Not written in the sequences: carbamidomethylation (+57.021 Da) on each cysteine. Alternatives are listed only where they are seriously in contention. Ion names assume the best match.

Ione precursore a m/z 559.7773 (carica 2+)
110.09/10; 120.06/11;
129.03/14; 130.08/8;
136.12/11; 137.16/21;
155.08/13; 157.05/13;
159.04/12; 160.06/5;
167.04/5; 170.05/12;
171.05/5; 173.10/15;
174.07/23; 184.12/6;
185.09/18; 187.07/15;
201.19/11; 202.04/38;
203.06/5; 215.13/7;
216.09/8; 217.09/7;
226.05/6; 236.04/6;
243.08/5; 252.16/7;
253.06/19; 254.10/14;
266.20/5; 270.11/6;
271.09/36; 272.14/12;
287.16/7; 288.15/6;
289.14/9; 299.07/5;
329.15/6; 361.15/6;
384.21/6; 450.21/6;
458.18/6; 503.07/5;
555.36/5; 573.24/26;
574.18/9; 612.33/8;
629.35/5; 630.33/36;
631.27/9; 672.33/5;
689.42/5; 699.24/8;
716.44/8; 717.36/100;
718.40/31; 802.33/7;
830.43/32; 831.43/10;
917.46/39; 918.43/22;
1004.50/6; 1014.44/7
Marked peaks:
  185.09 y1+
  329.15 y3+
  573.24 y5+
  287.16 y5++
  630.33 y6+
  717.36 y7+
  830.43 y8+
  917.46 y9+
  1004.50 y10+
  202.04 b2+
  289.14 b3+
  167.04 y1-H2O+
  458.18 y4-H2O+
  555.36 y5-H2O+
  612.33 y6-H2O+
  699.24 y7-H2O+
  184.12 b2-H2O+
  271.09 b3-H2O+
  384.21 b4-H2O+
  174.07 a2+
  120.06 imm F
  574.18 y5+ 13C
  631.27 y6+ 13C
  718.40 y7+ 13C
  831.43 y8+ 13C
  918.43 y9+ 13C
Suggested sequence: NSSISGPFGSR[Label:13C(6)15N(4)] (prob. 99%)
Modifications: a heavy SILAC label on R11
Theoretical neutral mass: 1117.5392 Da
Matched intensity: 60%
Cleavages seen: 8 of 10
Protein's organism: Homo sapiens
Residues whose order the peaks leave open: P7-F8, G9-S10

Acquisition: Species of origin: Homo sapiens. Recorded on Orbitrap Fusion. Fragments were measured at unit resolution, so match them within 0.5 m/z.